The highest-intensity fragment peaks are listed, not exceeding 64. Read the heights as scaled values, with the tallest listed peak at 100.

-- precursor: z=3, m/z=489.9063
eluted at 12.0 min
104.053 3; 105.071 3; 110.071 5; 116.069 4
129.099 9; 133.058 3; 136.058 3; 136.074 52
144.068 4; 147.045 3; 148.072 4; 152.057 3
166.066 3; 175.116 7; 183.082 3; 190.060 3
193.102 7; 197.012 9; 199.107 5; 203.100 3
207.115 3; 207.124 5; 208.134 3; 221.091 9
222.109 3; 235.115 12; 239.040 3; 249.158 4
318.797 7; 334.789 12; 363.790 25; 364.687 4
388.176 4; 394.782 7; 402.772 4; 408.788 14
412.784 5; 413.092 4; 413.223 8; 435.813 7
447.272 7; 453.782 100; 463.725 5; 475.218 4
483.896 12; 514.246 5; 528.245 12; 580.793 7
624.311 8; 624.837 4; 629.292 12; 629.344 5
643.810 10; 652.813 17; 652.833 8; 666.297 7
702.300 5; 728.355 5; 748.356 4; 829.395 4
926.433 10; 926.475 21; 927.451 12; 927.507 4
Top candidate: YGSPHPTVTDHTR [firm]
Mods: none
Monoisotopic mass: 1466.6902 Da
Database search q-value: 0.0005
Neutral mass: 1466.697 Da
Order taken from the database: P4-H5, H11-T12
Assigned peaks:
104.053 3 = n/a; 105.071 3 = n/a; 110.071 5 = Imm-H; 116.069 4 = n/a
129.099 9 = n/a; 133.058 3 = n/a; 136.058 3 = n/a; 136.074 52 = Imm-Y
144.068 4 = n/a; 147.045 3 = n/a; 148.072 4 = n/a; 152.057 3 = n/a
166.066 3 = n/a; 175.116 7 = y1; 183.082 3 = n/a; 190.060 3 = n/a
193.102 7 = n/a; 197.012 9 = n/a; 199.107 5 = n/a; 203.100 3 = n/a
207.115 3 = y3++; 207.124 5 = n/a; 208.134 3 = n/a; 221.091 9 = b2
222.109 3 = n/a; 235.115 12 = n/a; 239.040 3 = n/a; 249.158 4 = n/a
318.797 7 = n/a; 334.789 12 = n/a; 363.790 25 = n/a; 364.687 4 = y6++
388.176 4 = n/a; 394.782 7 = n/a; 402.772 4 = n/a; 408.788 14 = n/a
412.784 5 = n/a; 413.092 4 = n/a; 413.223 8 = y3; 435.813 7 = n/a
447.272 7 = n/a; 453.782 100 = n/a; 463.725 5 = n/a; 475.218 4 = n/a
483.896 12 = p-H2O+++; 514.246 5 = internal-PTVTD; 528.245 12 = y4; 580.793 7 = y10++
624.311 8 = y11++; 624.837 4 = n/a; 629.292 12 = y5; 629.344 5 = n/a
643.810 10 = y12-H2O++; 652.813 17 = y12++; 652.833 8 = n/a; 666.297 7 = n/a
702.300 5 = n/a; 728.355 5 = y6; 748.356 4 = n/a; 829.395 4 = y7
926.433 10 = n/a; 926.475 21 = y8; 927.451 12 = n/a; 927.507 4 = n/a

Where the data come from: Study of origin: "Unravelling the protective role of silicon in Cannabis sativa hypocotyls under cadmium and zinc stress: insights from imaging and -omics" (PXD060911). The origin of the sample is Cannabis sativa. The sample: material: hypocotyl; treatment: cadmium + silicon. The proteins had been digested by trypsin. Spectra were acquired by CID fragmentation; the instrument was TripleTOF 6600.